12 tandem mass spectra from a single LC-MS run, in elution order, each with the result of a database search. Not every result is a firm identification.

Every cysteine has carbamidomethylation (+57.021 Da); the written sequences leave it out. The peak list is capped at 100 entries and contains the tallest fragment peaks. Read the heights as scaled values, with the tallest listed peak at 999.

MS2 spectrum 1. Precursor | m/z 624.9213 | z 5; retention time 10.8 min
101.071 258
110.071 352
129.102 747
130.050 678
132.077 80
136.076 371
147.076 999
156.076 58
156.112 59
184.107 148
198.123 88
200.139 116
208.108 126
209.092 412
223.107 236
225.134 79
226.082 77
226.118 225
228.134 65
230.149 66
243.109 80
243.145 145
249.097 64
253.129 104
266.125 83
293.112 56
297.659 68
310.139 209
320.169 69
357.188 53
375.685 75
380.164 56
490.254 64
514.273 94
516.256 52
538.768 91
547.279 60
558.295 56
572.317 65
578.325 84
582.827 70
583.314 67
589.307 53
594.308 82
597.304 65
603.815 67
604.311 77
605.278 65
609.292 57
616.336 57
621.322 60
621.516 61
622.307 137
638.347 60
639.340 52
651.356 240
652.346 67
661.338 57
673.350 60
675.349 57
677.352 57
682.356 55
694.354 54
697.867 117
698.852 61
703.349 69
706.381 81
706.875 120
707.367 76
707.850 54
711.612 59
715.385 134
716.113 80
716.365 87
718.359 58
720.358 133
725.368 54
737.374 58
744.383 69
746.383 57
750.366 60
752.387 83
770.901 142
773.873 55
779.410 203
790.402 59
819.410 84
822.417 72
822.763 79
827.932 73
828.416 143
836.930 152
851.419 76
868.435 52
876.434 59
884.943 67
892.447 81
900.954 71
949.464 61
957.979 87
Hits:
* NKNQHQTKNLNQDQQHGRKANKISYQ (prob. 0.99)
Protein match: Semenogelin-1 (SEMG1, P04279) | Species: Homo sapiens | Specificity: one end was not made by the enzyme
Fragment ions:
101.071 → immonium Q
110.071 → immonium H
130.050 → y1-NH3
136.076 → immonium Y
147.076 → y1
200.139 → int KA
208.108 → b5(3+)
225.134 → b2-H2O
226.118 → b2-NH3
228.134 → int NL
230.149 → int TK
243.109 → int NQ
243.145 → b2
266.125 → int QH
293.112 → y2-NH3
310.139 → y2
357.188 → b3
375.685 → b6(2+)
380.164 → int NQH
490.254 → b8(2+)
538.768 → b9-NH3(2+)
547.279 → b9(2+)
558.295 → y14(3+)
582.827 → y10(2+)
594.308 → a5
603.815 → b10(2+)
605.278 → b5-NH3
621.322 → precursor-H2O(5+)
621.516 → precursor-NH3(5+)
622.307 → b5
638.347 → y5
651.356 → y11(2+)
706.381 → y12-H2O(2+)
706.875 → y12-NH3(2+)
715.385 → y12(2+)
716.365 → b12-NH3(2+)
750.366 → b6
752.387 → y6
770.901 → y13-NH3(2+)
773.873 → b13-NH3(2+)
779.410 → y13(2+)
790.402 → b20(3+)
827.932 → y14-H2O(2+)
828.416 → b21(3+)
836.930 → y14(2+)
851.419 → b7
892.447 → y15-NH3(2+)
900.954 → y15(2+)
949.464 → y16-NH3(2+)
957.979 → y16(2+)

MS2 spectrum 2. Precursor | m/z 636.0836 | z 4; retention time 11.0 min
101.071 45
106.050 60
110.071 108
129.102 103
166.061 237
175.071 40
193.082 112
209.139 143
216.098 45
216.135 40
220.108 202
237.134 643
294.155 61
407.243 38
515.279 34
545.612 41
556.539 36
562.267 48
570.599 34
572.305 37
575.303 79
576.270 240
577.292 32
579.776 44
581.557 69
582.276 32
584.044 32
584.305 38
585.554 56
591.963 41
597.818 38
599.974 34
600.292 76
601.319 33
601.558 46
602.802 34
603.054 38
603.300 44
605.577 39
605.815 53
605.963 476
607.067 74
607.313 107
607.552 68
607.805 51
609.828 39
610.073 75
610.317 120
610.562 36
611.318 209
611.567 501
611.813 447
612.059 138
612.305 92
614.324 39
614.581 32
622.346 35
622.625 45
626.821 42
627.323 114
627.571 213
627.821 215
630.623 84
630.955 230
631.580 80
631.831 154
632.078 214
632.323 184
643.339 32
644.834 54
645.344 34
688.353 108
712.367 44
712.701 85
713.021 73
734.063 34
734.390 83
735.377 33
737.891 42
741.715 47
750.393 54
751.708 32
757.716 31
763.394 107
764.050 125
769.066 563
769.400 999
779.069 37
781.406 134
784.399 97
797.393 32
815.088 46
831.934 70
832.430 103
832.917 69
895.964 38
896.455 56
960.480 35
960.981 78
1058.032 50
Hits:
* VHGLSKEQTSVSGAQKGRKQGGSQS (prob. 0.90)
Protein match: Semenogelin-1 (SEMG1, P04279) | Species: Homo sapiens | Specificity: one end was not made by the enzyme
Fragment ions:
101.071 → immonium Q
106.050 → y1
110.071 → immonium H
209.139 → a2
216.098 → y2-H2O
237.134 → b2
294.155 → b3
407.243 → b4
572.305 → y11-NH3(2+)
575.303 → b11-NH3(2+)
607.313 → y12-H2O(2+)
607.805 → y12-NH3(2+)
611.318 → y24(4+)
611.567 → y24(4+)+i
611.813 → y24(4+)+2i
612.059 → y24(4+)+3i
627.323 → b12(2+)
631.580 → precursor-H2O(4+)
631.831 → precursor-NH3(4+)
632.078 → precursor-NH3(4+)+i
632.323 → precursor-NH3(4+)+2i
644.834 → y13(2+)
688.353 → y14(2+)
712.367 → y21(3+)
712.701 → y21(3+)+i
734.390 → b7-NH3
737.891 → y15(2+)
769.066 → y23(3+)
769.400 → y23(3+)+i
781.406 → y16(2+)
831.934 → y17(2+)
832.430 → y17(2+)+i
895.964 → y18(2+)
960.480 → y19(2+)
960.981 → y19(2+)+i

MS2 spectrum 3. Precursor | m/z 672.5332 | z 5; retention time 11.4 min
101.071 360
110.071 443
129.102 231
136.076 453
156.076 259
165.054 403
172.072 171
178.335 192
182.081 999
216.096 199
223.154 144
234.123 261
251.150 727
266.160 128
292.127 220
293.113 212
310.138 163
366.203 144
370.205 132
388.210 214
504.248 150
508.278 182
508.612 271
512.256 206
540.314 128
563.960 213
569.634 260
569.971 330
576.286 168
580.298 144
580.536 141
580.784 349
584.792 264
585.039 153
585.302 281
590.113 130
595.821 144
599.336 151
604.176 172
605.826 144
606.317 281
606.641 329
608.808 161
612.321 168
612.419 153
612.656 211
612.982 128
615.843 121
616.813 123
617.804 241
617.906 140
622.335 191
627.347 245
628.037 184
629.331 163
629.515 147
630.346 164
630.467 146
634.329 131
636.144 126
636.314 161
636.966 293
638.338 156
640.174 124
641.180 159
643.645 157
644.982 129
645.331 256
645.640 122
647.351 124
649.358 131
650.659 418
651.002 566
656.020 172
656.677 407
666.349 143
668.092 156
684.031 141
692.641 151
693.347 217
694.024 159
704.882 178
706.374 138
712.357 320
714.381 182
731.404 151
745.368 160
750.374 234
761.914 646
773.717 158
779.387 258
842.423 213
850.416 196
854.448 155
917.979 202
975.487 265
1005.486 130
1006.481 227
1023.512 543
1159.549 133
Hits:
* IHHKGGKAHRGTQNPSQDQGNSPSGKGISSQY (prob. 0.90)
Protein match: Semenogelin-1 (SEMG1, P04279) | Species: Homo sapiens | Specificity: one end was not made by the enzyme
Fragment ions:
101.071 → immonium Q
110.071 → immonium H
136.076 → immonium Y
182.081 → y1
223.154 → a2
251.150 → b2
292.127 → y2-H2O
293.113 → y2-NH3
310.138 → y2
370.205 → b3-H2O
388.210 → b3
508.278 → b14(3+)
508.612 → b14(3+)+i
512.256 → y10(2+)
540.314 → int PSGKGI
569.634 → b16(3+)
569.971 → b16(3+)+i
612.321 → b17(3+)
612.656 → b17(3+)+i
630.346 → b6
650.659 → b18(3+)
693.347 → b19(3+)
704.882 → b13(2+)
712.357 → b20(3+)
750.374 → b21(3+)
761.914 → b14(2+)
779.387 → b22(3+)
917.979 → b17(2+)
975.487 → b18(2+)
1005.486 → y10-H2O
1006.481 → y10-NH3
1023.512 → y10
1159.549 → b22-H2O(2+)

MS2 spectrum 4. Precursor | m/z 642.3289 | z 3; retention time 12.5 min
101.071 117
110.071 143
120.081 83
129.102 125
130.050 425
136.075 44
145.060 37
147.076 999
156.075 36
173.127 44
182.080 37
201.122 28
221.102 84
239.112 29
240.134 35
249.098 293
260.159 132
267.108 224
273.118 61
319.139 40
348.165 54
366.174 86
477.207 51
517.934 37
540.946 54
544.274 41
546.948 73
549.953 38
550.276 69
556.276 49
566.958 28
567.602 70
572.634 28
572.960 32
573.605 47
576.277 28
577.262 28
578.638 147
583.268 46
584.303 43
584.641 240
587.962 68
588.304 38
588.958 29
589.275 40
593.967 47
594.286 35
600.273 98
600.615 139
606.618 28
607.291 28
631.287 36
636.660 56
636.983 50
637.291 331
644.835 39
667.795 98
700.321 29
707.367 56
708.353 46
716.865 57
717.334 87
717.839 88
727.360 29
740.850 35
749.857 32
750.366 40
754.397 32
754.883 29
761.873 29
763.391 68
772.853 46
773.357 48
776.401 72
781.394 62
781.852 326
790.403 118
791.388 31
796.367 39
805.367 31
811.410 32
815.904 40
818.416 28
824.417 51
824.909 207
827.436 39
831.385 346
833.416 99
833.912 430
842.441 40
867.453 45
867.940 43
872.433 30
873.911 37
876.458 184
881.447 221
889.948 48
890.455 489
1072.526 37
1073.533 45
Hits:
* SGQKGKQQTESKGSFSIQ (prob. 0.70)
* something else (prob. 0.30)
Fragment ions:
101.071 → immonium Q
120.081 → immonium F
130.050 → y1-NH3
145.060 → b2
147.076 → y1
260.159 → y2
273.118 → b3
636.660 → precursor-NH3(3+)
707.367 → b14-H2O(2+)
781.394 → b15-NH3(2+)
818.416 → y15-NH3(2+)
824.417 → b16-H2O(2+)
824.909 → b16-NH3(2+)
833.416 → b16(2+)
842.441 → b8
881.447 → b17-NH3(2+)
889.948 → b17(2+)
1072.526 → b10
1073.533 → b10+i

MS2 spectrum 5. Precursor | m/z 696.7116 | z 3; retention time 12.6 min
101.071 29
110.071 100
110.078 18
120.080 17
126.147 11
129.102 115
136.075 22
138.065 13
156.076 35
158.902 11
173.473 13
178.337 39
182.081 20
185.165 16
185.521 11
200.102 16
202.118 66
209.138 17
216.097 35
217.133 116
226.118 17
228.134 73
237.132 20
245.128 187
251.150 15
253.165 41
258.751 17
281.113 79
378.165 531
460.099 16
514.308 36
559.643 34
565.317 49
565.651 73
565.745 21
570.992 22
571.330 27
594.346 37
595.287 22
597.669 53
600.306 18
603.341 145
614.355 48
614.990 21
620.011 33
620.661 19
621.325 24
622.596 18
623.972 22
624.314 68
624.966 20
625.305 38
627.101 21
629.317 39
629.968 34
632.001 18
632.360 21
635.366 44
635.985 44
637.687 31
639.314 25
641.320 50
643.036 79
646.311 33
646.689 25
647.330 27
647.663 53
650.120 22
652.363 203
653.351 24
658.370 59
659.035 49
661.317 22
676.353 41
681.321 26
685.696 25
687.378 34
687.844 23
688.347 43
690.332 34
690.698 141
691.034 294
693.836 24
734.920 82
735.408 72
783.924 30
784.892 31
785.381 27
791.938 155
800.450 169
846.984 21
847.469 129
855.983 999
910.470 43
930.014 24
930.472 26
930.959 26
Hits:
* LRKSEKERIEAQNKPFD (prob. 0.90)
Specificity: one end was not made by the enzyme
Fragment ions:
101.071 → immonium Q
120.080 → immonium F
200.102 → int AQ
217.133 → int PF-CO
245.128 → int PF
253.165 → b2-NH3
281.113 → y2
378.165 → y3
514.308 → b8(2+)
600.306 → y10-H2O(2+)
614.355 → b5
635.366 → b10(2+)
690.698 → precursor-H2O(3+)
691.034 → precursor-NH3(3+)
734.920 → b12(2+)
791.938 → b13(2+)
846.984 → b14-H2O(2+)
847.469 → b14-NH3(2+)
855.983 → b14(2+)

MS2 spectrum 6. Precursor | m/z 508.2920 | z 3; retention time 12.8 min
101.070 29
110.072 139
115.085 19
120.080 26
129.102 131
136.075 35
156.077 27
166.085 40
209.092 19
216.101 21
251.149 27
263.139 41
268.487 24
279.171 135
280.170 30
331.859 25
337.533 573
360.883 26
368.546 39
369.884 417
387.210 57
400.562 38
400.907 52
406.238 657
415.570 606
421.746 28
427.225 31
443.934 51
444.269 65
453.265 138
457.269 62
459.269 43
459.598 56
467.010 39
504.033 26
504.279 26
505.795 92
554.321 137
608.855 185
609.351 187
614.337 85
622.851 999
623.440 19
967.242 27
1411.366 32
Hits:
* KGKRRSEAPPHIF (prob. 0.60)
* RGKKRSEAPPHIF (prob. 0.30)
More than one peptide fits the precursor and some of the fragments.
Fragment ions, taking the likeliest candidate:
110.072 → immonium H
120.080 → immonium F
166.085 → y1
279.171 → y2
421.746 → b7(2+)
457.269 → b8(2+)
505.795 → b9(2+)
554.321 → b10(2+)
614.337 → b11-NH3(2+)
622.851 → b11(2+)

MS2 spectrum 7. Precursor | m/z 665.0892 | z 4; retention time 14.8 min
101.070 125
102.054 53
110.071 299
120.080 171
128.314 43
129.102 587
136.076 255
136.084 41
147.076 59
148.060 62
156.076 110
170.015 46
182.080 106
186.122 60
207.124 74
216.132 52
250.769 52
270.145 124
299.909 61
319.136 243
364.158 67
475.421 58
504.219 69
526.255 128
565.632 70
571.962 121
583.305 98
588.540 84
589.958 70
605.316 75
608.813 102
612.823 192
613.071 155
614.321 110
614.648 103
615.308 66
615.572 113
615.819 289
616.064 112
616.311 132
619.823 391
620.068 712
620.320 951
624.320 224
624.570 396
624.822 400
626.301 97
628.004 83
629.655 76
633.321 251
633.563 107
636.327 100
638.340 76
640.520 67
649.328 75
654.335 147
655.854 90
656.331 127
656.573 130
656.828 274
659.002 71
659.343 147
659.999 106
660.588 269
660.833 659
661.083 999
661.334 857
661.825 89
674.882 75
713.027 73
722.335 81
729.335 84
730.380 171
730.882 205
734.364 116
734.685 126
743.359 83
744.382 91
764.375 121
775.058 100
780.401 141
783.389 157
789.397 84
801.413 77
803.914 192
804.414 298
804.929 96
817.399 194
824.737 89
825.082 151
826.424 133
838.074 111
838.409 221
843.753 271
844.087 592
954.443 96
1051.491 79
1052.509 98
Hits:
* KGGSKGRLPSEFSQFPHGQKGQHY (prob. 0.90)
Protein match: Semenogelin-1 (SEMG1, P04279) | Species: Homo sapiens | Specificity: one end was not made by the enzyme
Fragment ions:
101.070 → immonium Q
102.054 → immonium E
110.071 → immonium H
120.080 → immonium F
136.076 → immonium Y
182.080 → y1
186.122 → b2
319.136 → y2
504.219 → y4
526.255 → y9(2+)
614.321 → b17(3+)
633.321 → b18(3+)
660.588 → precursor-H2O(4+)
660.833 → precursor-NH3(4+)
661.083 → precursor-NH3(4+)+i
661.334 → precursor-NH3(4+)+2i
730.380 → b14(2+)
730.882 → b14(2+)+i
780.401 → b22(3+)
803.914 → b15(2+)
804.414 → b15(2+)+i
817.399 → y7
824.737 → y22(3+)
843.753 → y23(3+)
844.087 → y23(3+)+i
954.443 → y8
1051.491 → y9

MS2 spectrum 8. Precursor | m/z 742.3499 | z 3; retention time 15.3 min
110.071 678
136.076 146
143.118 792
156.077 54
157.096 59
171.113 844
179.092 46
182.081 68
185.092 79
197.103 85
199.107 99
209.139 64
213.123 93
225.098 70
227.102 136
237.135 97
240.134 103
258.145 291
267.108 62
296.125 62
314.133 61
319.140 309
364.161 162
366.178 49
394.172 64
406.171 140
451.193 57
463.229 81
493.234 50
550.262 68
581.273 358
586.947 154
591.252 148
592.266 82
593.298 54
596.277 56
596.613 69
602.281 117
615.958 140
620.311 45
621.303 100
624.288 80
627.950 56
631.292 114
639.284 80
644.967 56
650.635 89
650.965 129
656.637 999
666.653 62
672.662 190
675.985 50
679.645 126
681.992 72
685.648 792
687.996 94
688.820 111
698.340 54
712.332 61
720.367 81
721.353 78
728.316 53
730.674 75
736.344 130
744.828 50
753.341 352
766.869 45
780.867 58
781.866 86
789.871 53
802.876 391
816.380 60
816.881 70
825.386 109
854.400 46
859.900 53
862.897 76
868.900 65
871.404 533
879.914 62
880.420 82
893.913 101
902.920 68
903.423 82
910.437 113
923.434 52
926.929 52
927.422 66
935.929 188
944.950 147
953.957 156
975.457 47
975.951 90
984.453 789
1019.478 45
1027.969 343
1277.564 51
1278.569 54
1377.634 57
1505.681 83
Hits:
* GLSPEHVEVYERTHGQSHY (prob. 0.99)
Protein match: Protamine-2 (PRM2, P04554) | Species: Homo sapiens | Specificity: one end was not made by the enzyme
Fragment ions:
110.071 → immonium H
136.076 → immonium Y
143.118 → a2
157.096 → int SP-CO
171.113 → b2
182.081 → y1
185.092 → int SP
197.103 → int SH-CO
199.107 → int PE-CO
209.139 → int HV-CO
225.098 → int SH
227.102 → int PE
237.135 → int HV
240.134 → b3-H2O
258.145 → b3
267.108 → int EH
296.125 → int SPE-H2O
314.133 → int SPE
319.140 → y2
364.161 → int PEH
366.178 → int EHV
406.171 → y3
451.193 → int SPEH
463.229 → int PEHV
493.234 → y8(2+)
550.262 → int YERT
591.252 → y5
621.303 → b6
639.284 → y10(2+)
656.637 → y16(3+)
685.648 → y17(3+)
688.820 → y11(2+)
720.367 → b7
728.316 → y6
736.344 → precursor-H2O(3+)
744.828 → y12-NH3(2+)
753.341 → y12(2+)
802.876 → y13(2+)
862.897 → y14-NH3(2+)
871.404 → y14(2+)
910.437 → b16(2+)
926.929 → y15-H2O(2+)
935.929 → y15(2+)
944.950 → b17-H2O(2+)
953.957 → b17(2+)
984.453 → y16(2+)
1027.969 → y17(2+)
1277.564 → y10
1278.569 → y10+i
1505.681 → y12

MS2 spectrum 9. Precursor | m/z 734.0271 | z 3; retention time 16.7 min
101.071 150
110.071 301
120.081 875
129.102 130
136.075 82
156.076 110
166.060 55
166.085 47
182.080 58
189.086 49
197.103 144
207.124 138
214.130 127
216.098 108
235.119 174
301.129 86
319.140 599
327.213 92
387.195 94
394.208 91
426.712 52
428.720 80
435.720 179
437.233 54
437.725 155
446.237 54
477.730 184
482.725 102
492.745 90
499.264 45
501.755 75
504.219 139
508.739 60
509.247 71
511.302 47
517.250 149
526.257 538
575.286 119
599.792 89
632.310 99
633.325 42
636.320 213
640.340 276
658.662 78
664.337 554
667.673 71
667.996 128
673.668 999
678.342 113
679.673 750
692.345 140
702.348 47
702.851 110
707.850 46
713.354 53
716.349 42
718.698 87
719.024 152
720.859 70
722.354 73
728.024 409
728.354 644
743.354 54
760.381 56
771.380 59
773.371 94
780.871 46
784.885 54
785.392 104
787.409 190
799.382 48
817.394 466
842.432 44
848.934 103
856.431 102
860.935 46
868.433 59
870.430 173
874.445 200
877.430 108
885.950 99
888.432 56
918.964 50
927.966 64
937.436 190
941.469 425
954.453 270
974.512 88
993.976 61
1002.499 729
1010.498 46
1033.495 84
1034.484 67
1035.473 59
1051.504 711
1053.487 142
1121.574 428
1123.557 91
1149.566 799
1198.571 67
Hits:
* GRLPSEFSQFPHGQKGQHY (prob. 0.99)
Protein match: Semenogelin-1 (SEMG1, P04279) | Species: Homo sapiens | Specificity: one end was not made by the enzyme
Fragment ions:
101.071 → immonium Q
110.071 → immonium H
120.081 → immonium F
136.075 → immonium Y
182.080 → y1
197.103 → b2-NH3
207.124 → int PH-CO
214.130 → b2
216.098 → int SQ
235.119 → int PH
301.129 → y2-H2O
319.140 → y2
327.213 → b3
394.208 → b7(2+)
428.720 → b8-H2O(2+)
437.725 → b8(2+)
477.730 → y8(2+)
492.745 → b9-H2O(2+)
501.755 → b9(2+)
504.219 → y4
511.302 → b5
526.257 → y9(2+)
575.286 → b10(2+)
599.792 → y10(2+)
632.310 → y5
640.340 → b6
692.345 → b12(2+)
720.859 → b13(2+)
728.024 → precursor-H2O(3+)
728.354 → precursor-NH3(3+)
743.354 → y6-NH3
760.381 → y6
780.871 → y13(2+)
784.885 → b14(2+)
787.409 → b7
817.394 → y7
848.934 → b15(2+)
856.431 → b8-H2O
868.433 → b16-H2O(2+)
874.445 → b8
877.430 → b16(2+)
937.436 → y16(2+)
941.469 → b17(2+)
954.453 → y8
993.976 → y17(2+)
1002.499 → b9
1034.484 → y9-NH3
1051.504 → y9
1121.574 → a10
1149.566 → b10
1198.571 → y10

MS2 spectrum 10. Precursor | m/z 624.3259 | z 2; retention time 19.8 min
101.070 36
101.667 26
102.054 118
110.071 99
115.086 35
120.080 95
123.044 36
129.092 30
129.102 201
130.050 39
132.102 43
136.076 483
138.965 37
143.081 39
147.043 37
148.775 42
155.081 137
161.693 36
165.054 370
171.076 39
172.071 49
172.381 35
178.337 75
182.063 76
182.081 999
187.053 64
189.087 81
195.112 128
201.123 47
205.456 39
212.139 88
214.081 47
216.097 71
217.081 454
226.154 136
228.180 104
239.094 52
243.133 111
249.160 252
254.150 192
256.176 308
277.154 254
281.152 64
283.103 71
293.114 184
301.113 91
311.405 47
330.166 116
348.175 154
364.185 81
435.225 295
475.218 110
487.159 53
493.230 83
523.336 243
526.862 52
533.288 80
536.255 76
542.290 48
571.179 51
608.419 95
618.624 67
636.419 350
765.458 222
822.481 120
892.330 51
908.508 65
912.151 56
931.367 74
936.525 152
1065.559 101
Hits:
* RVPGLIEGNEY picked at isotope +1 (prob. 0.99)
Protein match: Titin (TTN, Q8WZ42) | Species: Homo sapiens
Fragment ions:
102.054 → immonium E
136.076 → immonium Y
182.081 → y1
228.180 → a2
254.150 → int VPG
256.176 → b2
283.103 → int EGN-H2O
293.114 → y2-H2O
301.113 → int EGN
523.336 → b5
533.288 → b10(2+)
608.419 → a6
636.419 → b6
765.458 → b7
822.481 → b8
936.525 → b9
1065.559 → b10

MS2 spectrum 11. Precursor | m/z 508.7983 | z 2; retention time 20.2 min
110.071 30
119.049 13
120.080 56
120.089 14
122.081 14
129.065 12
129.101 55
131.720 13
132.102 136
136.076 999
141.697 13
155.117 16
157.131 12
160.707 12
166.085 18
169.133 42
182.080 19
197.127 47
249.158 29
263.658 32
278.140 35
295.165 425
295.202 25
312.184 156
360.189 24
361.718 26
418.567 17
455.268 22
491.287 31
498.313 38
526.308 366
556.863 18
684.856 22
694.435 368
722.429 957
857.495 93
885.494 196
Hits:
* RIGAGAPVYL (prob. 0.99)
Protein match: Histone H2A type 1-A (H2AC1, Q96QV6) | Species: Homo sapiens | Specificity: one end was not made by the enzyme
Fragment ions:
129.065 → int GA
132.102 → y1
136.076 → immonium Y
169.133 → int PV-CO
197.127 → int PV
263.658 → b6(2+)
295.165 → y2
312.184 → b7(2+)
360.189 → int PVY
361.718 → b8(2+)
455.268 → b5
491.287 → y4
498.313 → a6
526.308 → b6
694.435 → a8
722.429 → b8
857.495 → a9
885.494 → b9

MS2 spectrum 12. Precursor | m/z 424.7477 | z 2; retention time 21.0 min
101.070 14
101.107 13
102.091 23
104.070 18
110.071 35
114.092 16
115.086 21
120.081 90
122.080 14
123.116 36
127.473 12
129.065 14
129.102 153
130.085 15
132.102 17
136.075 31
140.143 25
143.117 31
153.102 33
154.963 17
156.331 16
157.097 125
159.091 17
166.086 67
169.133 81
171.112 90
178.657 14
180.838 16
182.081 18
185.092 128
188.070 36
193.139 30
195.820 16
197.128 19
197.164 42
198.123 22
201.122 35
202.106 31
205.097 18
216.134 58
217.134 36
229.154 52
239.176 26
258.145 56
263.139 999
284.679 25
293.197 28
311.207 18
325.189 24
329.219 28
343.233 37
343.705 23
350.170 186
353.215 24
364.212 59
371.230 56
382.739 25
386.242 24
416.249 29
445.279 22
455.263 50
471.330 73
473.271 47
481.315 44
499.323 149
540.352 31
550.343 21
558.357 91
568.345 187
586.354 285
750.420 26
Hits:
* KSLGISPF (prob. 0.95)
Protein match: Transthyretin (TTR, O46375) | Species: Bos taurus
Fragment ions:
101.107 → a1
120.081 → immonium F
143.117 → int LG-CO
157.097 → int SP-CO
166.086 → y1
171.112 → int LG
185.092 → int SP
198.123 → b2-H2O
201.122 → int SL
216.134 → b2
258.145 → int SLG
263.139 → y2
284.679 → b6-H2O(2+)
311.207 → b3-H2O
329.219 → b3
350.170 → y3
371.230 → int SLGI
386.242 → b4
471.330 → a5
481.315 → b5-H2O
499.323 → b5
558.357 → a6
568.345 → b6-H2O
586.354 → b6

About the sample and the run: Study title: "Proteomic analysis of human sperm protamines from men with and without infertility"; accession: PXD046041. Source organism: Homo sapiens. Hypotonic sperm lysis, reduction/alkylation, HCl acid extraction and TCA precipitation of protamines; SDS-PAGE protamine 1/2 bands digested with trypsin, chymotrypsin or elastase; nanoLC C18 30 min gradient, Orbitrap Fusion Lumos data-dependent MS/MS. Sample conditions: material: sperm; extract: acid-extracted protamines, gel bands of protamine 1 and 2. Peptides were generated by digestion with chymotrypsin. Spectra from Orbitrap Fusion Lumos.